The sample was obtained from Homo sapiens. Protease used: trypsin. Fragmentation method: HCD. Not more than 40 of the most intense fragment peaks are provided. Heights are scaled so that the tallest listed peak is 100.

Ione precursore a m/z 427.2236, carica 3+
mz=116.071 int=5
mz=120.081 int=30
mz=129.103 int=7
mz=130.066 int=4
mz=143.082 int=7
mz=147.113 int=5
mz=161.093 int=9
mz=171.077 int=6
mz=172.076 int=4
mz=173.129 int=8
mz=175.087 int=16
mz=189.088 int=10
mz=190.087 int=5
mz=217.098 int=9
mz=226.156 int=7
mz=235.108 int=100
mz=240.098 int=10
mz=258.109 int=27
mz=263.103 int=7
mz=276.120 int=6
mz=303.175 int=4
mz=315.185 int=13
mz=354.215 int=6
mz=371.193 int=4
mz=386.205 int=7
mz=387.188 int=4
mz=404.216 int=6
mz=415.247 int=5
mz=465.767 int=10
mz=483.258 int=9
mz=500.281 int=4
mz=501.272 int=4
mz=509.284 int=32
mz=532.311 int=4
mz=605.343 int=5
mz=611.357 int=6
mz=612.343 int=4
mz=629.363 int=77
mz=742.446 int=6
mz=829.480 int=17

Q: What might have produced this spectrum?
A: DFSTSIPKQEK [0.99]

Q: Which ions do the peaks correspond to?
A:
120.081	imm F
129.103	y1-18
147.113	y1
161.093	internal-ST-28
171.077	internal-ST-18
189.088	internal-ST
226.156	internal-PK
235.108	a2
240.098	internal-QE-18
258.109	internal-QE
263.103	b2
276.120	internal-STS
315.185	y5^2
354.215	internal-PKQ
386.205	y3-18
387.188	y3-17
404.216	y3
415.247	y7^2
465.767	y8^2
483.258	internal-PKQE
500.281	y9-18^2
509.284	y9^2
532.311	y4
611.357	y5-18
629.363	y5
742.446	y6
829.480	y7

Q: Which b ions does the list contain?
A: b2.

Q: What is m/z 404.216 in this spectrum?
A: m/z 404.216 is y3: the last 3 residues (QEK), charge 1+.